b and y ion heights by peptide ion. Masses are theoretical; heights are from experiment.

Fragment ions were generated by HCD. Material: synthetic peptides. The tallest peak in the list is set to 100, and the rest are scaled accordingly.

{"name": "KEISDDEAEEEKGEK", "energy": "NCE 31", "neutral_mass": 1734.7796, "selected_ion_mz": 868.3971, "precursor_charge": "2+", "data": {"147.11": [33.3, "y1"], "258.14": [33.3, "b2"], "333.18": [79.0, "y3"], "371.23": [57.9, "b3"], "461.27": [33.3, "y4"], "573.29": [35.1, "b5"], "590.31": [42.1, "y5"], "688.31": [26.3, "b6"], "719.36": [36.8, "y6"], "739.83": [54.4, "y13++"], "795.34": [73.7, "b14++"], "804.35": [54.4, "y14++"], "817.36": [21.1, "b7"], "848.40": [21.1, "y7"], "888.39": [21.1, "b8"], "919.44": [61.4, "y8"], "1017.44": [24.6, "b9"], "1048.48": [45.6, "y9"], "1146.48": [22.8, "b10"], "1163.51": [43.9, "y10"], "1275.52": [31.6, "b11"], "1278.53": [47.4, "y11"], "1365.57": [100.0, "y12"], "1403.62": [22.8, "b12"], "1478.65": [52.7, "y13"]}}

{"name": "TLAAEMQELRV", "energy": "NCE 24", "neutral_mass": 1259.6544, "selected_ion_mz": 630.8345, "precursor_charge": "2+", "data": {"215.14": [58.0, "b2"], "274.19": [17.0, "y2"], "286.18": [32.0, "b3"], "357.21": [11.0, "b4"], "387.27": [9.0, "y3"], "452.73": [2.0, "y7++"], "486.26": [9.0, "b5"], "488.25": [2.0, "y8++"], "516.31": [12.0, "y4"], "523.77": [23.0, "y9++"], "572.29": [31.0, "b10++"], "580.31": [5.0, "y10++"], "617.30": [6.0, "b6"], "644.37": [21.0, "y5"], "745.35": [3.0, "b7"], "775.41": [32.0, "y6"], "874.40": [5.0, "b8"], "904.46": [37.0, "y7"], "975.49": [45.0, "y8"], "987.48": [3.0, "b9"], "1046.53": [100.0, "y9"]}}

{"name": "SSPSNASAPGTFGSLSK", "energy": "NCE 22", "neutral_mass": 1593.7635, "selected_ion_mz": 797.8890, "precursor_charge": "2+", "data": {"234.14": [2.0, "y2"], "359.16": [1.0, "b4"], "473.20": [2.0, "b5"], "491.28": [2.0, "y5"], "544.24": [7.0, "b6"], "631.27": [3.0, "b7"], "638.35": [2.0, "y6"], "702.31": [13.0, "b8"], "710.86": [100.0, "y15++"], "754.37": [2.0, "y16++"], "796.42": [1.0, "y8"], "893.47": [38.0, "y9"], "964.51": [9.0, "y10"], "1051.54": [17.0, "y11"], "1122.58": [5.0, "y12"], "1236.62": [2.0, "y13"], "1323.65": [1.0, "y14"]}}

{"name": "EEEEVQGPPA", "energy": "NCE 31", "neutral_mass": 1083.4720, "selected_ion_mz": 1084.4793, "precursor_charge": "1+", "data": {"187.11": [26.0, "y2"], "259.09": [32.0, "b2"], "284.16": [100.0, "y3"], "341.18": [13.0, "y4"], "388.14": [14.0, "b3"], "517.18": [17.0, "b4"], "568.31": [1.0, "y6"], "616.25": [6.0, "b5"], "744.30": [1.0, "b6"], "801.33": [4.0, "b7"]}}

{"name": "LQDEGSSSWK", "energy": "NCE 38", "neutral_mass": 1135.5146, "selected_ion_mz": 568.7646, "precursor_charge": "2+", "data": {"147.11": [33.0, "y1"], "242.15": [50.0, "b2"], "333.19": [72.0, "y2"], "357.18": [13.0, "b3"], "420.22": [48.0, "y3"], "507.26": [40.0, "y4"], "594.29": [20.0, "y5"], "651.31": [62.0, "y6"], "780.35": [36.0, "y7"], "895.38": [100.0, "y8"], "1023.44": [8.0, "y9"]}}

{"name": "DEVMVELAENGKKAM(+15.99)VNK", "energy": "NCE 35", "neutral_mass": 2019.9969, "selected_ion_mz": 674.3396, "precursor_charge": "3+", "data": {"147.11": [24.0, "y1"], "245.08": [100.0, "b2"], "261.16": [12.0, "y2"], "344.15": [39.0, "b3"], "360.22": [3.0, "y3"], "475.19": [6.0, "b4"], "503.28": [3.0, "y9++"], "507.26": [3.0, "y4"], "567.80": [3.0, "y10++"], "574.25": [2.0, "b5"], "578.30": [4.0, "y5"], "603.32": [11.0, "y11++"], "659.86": [11.0, "y12++"], "706.39": [4.0, "y6"], "724.38": [18.0, "y13++"], "773.92": [16.0, "y14++"], "839.44": [18.0, "y15++"], "888.97": [6.0, "y16++"], "891.51": [3.0, "y8"], "1005.55": [3.0, "y9"], "1134.59": [2.0, "y10"], "1205.63": [3.0, "y11"]}}